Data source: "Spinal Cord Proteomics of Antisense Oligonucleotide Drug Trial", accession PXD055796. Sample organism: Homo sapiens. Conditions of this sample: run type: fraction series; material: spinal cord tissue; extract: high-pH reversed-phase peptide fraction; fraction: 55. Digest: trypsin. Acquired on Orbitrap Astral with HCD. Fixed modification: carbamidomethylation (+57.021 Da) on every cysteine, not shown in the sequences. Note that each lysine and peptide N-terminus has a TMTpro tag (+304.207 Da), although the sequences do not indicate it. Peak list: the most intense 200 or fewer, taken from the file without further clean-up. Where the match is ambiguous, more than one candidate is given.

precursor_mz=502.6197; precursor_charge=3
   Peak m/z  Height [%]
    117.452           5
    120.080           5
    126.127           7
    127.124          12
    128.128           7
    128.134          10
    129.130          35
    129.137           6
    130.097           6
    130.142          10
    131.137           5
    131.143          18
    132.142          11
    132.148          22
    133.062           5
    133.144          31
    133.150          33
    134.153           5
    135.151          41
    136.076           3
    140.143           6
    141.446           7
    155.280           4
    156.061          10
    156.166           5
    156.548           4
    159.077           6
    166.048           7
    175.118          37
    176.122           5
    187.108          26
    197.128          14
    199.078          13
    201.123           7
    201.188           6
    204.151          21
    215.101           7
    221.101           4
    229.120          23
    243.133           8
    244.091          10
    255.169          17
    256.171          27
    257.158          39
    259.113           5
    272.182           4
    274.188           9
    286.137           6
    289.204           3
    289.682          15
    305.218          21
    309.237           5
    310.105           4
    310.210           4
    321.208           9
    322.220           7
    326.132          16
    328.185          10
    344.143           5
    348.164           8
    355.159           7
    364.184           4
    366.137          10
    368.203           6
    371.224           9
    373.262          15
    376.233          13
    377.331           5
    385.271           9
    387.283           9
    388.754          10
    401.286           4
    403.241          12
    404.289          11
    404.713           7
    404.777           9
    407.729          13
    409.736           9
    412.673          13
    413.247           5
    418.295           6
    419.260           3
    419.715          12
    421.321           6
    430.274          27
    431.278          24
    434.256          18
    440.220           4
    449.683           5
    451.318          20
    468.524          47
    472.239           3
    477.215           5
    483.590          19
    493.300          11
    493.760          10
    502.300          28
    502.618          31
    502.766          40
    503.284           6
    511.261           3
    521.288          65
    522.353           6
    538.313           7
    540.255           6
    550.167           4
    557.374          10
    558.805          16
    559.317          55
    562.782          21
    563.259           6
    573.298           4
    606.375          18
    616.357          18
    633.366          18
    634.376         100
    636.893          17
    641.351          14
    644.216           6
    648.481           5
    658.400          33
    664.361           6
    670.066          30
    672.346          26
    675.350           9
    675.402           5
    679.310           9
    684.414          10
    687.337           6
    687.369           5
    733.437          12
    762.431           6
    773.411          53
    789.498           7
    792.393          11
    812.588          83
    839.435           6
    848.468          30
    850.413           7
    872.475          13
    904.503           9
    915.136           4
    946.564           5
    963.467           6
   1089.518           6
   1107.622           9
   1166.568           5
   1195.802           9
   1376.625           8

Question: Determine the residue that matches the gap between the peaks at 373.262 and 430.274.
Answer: They sit 57.012 apart, and that matches glycine (G) (residue mass 57.021).

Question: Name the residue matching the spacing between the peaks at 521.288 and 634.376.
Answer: The interval measures 113.088 and matches leucine or isoleucine (L/I), residue mass 113.084.

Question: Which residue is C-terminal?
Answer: Residue: arginine (R).

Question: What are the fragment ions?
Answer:
y1 +R: 175.118
y2 +V: 274.188
y3 +V: 373.262
y4 +G: 430.274
y5 +E: 559.317
y6 +V: 658.400
y7 +D: 773.411
y8 +V: 872.475
b1 +E: 434.256
b2 +S: 521.288
b3 +I: 634.376
b4 +V: 733.437
b5 +D: 848.468
y2-NH3: 257.158
y4-NH3: 413.247
y6-NH3: 641.351
b3-H2O: 616.357
a2: 493.300
a3: 606.375
p^3+: 502.618
internal-VEG: 286.137
internal-DVE-H2O: 326.132
internal-IVD: 328.185
internal-DVE: 344.143
reporter ion: 126.127
reporter ion: 127.124
reporter ion: 128.128
reporter ion: 128.134
reporter ion: 129.130
reporter ion: 129.137
reporter ion: 130.142
reporter ion: 131.137
reporter ion: 131.143
reporter ion: 132.142
reporter ion: 132.148
reporter ion: 133.144
reporter ion: 133.150
reporter ion: 134.153
reporter ion: 135.151
y1 isotope: 176.122

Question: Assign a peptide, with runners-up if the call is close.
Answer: ESIVDVEGVVR, secure

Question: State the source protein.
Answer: Aspartate--tRNA ligase, cytoplasmic (DARS1, P14868), residues 111 to 121.